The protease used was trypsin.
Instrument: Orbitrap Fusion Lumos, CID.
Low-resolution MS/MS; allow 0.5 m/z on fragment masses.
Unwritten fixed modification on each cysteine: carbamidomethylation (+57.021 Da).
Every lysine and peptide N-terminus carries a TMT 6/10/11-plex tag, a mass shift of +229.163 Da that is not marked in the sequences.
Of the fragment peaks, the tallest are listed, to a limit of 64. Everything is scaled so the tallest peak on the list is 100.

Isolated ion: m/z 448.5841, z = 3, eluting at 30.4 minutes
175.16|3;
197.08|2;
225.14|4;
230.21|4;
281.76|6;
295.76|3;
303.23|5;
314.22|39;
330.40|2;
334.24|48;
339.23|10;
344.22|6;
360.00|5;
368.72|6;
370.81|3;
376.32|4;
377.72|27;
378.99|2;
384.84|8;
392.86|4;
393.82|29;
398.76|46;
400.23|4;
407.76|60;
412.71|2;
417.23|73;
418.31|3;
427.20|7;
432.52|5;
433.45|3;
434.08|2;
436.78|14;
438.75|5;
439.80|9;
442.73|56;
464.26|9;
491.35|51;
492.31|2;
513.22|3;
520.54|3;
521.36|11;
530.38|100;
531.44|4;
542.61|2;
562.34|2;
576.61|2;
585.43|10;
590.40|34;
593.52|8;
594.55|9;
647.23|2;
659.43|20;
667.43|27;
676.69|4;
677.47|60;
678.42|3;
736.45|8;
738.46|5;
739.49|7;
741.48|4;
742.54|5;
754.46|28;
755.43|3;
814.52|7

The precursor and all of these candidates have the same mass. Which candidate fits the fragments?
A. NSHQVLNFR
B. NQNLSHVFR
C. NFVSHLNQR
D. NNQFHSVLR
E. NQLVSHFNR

Selected: C, NFVSHLNQR. Matching the b and y ions to the spectrum gives 3 for A, 4 for B, 18 for C, 3 for D and 5 for E.

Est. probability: 99%
Peaks accounted for: 530.38 is y4 | 417.23 is y3 | 677.47 is b4 | 407.76 is b5^2 | 442.73 is p-H2O^3 | 491.35 is b2 | 334.24 is y5^2 | 398.76 is b5-H2O^2 | 590.40 is b3 | 754.46 is y6 | 377.72 is y6^2 | 667.43 is y5 | 659.43 is b4-H2O | 521.36 is b7^2 | 585.43 is b8^2 | 339.23 is b4^2 | 464.26 is b6^2 | 736.45 is y6-H2O | 814.52 is b5 | 344.22 is b1 | 303.23 is y2 | 400.23 is y3-NH3 | 531.44 is y4 isotope | 755.43 is y6 isotope | 678.42 is b4 isotope | 175.16 is y1 | 492.31 is b2 isotope